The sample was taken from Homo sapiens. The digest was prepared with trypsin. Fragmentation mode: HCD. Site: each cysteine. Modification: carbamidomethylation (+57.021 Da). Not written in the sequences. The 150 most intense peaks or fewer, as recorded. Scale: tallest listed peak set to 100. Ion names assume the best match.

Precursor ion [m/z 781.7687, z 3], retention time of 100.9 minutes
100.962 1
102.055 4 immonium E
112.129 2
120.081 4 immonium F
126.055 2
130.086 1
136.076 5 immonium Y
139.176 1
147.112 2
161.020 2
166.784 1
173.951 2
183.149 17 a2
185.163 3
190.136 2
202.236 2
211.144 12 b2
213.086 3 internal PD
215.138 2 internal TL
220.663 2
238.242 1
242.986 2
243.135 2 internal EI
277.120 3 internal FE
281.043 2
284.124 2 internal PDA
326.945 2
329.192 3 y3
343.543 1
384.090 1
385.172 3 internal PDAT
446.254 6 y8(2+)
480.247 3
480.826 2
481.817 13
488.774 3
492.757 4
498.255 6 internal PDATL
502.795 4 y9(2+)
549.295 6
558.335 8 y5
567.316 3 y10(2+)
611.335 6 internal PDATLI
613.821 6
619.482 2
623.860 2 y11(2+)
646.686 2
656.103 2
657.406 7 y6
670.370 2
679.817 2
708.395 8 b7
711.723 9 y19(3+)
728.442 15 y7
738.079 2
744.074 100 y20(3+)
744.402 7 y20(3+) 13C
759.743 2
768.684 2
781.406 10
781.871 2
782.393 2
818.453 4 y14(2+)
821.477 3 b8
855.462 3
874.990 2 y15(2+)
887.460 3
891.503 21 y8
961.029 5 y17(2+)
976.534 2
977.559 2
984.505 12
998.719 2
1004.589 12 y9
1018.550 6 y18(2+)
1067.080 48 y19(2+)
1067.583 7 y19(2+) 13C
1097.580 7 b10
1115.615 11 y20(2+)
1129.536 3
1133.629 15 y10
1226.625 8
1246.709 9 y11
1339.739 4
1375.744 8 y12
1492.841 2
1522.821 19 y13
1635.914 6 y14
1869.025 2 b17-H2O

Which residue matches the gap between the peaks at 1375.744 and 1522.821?
gap=147.077; residue=phenylalanine (F); residue mass=147.068

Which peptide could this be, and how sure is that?
IPPDATLIFEIELYAVTKGPR
Est. probability: 99%
Other contenders: n/a